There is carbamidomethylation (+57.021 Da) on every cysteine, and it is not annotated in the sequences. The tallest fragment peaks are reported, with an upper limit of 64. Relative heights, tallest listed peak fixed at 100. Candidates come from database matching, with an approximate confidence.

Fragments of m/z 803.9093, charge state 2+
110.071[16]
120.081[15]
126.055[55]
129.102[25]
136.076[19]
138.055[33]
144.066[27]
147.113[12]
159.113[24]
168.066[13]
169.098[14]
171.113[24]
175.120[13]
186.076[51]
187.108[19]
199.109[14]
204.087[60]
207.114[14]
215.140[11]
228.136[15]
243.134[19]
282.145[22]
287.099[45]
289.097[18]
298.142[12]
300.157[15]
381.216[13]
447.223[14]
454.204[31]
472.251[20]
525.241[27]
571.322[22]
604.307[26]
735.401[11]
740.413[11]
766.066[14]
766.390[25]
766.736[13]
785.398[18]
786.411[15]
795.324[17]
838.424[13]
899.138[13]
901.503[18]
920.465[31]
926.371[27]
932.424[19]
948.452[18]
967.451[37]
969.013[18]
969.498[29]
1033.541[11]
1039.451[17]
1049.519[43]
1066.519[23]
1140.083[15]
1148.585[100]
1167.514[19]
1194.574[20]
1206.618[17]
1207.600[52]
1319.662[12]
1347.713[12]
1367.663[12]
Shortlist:
1. GILEQVEAYQTEAR	strong, 85%
2. none of these	very weak, 15%
Molecular formula: C69H111N19O25; Calculated monoisotopic mass: 1605.7999 Da; Precursor mass error: +2.6 ppm; Explained intensity: 13%; Bonds covered: 6 of 13; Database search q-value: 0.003; Organism: Mus musculus; Order taken from the database: G1-I2, L3-E4, E7-Y9, Q10-A13
Fragment assignments: {"175.120": "y1", "604.307": "y5", "967.451": "y8", "1066.519": "y9", "1194.574": "y10", "171.113": "b2", "766.390": "y13-H2O^2+", "136.076": "Imm-Y"}

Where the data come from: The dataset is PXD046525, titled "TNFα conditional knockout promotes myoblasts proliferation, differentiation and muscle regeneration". The sample was taken from Mus musculus. Sample conditions: material: primary myoblasts; genotype: floxed control (Tnf flox); time: 2 days differentiation; extract: cytoplasmic protein fraction. The digesting enzyme was trypsin. Acquired on Orbitrap Exploris 480 with HCD.